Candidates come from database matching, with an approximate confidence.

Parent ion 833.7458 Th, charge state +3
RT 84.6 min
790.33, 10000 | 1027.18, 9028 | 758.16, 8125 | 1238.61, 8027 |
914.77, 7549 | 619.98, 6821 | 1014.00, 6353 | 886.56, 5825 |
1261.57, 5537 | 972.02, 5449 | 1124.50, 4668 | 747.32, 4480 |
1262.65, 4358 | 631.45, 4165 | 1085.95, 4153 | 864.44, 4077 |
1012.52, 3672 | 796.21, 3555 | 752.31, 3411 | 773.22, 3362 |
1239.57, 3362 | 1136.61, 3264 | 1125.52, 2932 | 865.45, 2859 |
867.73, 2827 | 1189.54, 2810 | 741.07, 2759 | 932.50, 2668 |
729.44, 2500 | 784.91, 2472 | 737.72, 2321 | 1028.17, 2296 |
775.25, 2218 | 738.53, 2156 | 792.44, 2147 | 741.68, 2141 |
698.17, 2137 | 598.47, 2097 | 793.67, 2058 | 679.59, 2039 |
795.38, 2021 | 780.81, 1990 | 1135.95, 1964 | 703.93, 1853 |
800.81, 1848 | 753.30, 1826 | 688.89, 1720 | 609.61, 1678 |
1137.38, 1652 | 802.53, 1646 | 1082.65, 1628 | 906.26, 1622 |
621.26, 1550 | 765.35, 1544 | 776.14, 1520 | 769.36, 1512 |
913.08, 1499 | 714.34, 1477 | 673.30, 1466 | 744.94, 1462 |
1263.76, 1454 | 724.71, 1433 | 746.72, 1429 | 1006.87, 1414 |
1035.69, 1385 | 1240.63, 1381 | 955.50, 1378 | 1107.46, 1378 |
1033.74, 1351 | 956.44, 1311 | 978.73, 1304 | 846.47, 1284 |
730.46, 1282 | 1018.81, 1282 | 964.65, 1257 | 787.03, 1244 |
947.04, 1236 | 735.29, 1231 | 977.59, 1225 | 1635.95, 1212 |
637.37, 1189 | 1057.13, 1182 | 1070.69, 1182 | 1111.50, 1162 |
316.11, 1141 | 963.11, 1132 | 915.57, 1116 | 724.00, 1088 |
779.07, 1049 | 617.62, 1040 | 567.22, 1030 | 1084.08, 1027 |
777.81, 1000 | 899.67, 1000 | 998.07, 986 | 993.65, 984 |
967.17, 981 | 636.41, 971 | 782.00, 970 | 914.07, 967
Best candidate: DLTGSYKVPYHPEGPEGPKWEL
Confidence in the match: secure
Could also be: none found
PTMs: none
Chemical formula: C116H167N27O35
Calculated monoisotopic mass: 2498.2118 Da
Mass error: +1.5 ppm
Share of listed intensity explained: 45%
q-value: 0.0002
Observed mass: 2498.216 Da
What each peak is: y6 at 729.44; y8 at 955.50; y9 at 1012.52; y11 at 1238.61; y11++ at 619.98; y17++ at 1014.00; y18++ at 1057.13; y19++ at 1085.95; y20++ at 1135.95; b6 at 637.37; b7 at 765.35; b8 at 864.44; b10 at 1124.50; b11 at 1261.57; b11++ at 631.45; b14++ at 773.22; b17++ at 914.77; b18++ at 963.11; b19++ at 1027.18; b21+++ at 790.33; b8-H2O at 846.47; b7-H2O or b20+++ at 747.32; y6 isotope at 730.46; b8 isotope at 865.45; b10 isotope at 1125.52; y11 isotope at 1239.57; b11 isotope at 1262.65

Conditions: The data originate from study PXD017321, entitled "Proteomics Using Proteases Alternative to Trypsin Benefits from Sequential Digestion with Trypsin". Species sampled: Schizosaccharomyces pombe OY26. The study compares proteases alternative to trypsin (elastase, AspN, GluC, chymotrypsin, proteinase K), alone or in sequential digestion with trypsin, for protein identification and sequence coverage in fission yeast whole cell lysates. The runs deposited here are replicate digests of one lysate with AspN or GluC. Sample conditions: strain: oy26; material: whole cell lysate; extract: in-gel digest with AspN. The proteins had been digested by Asp-N. Instrument and fragmentation method: LTQ Orbitrap Elite, CID. Low-resolution MS/MS; allow 0.5 m/z on fragment masses.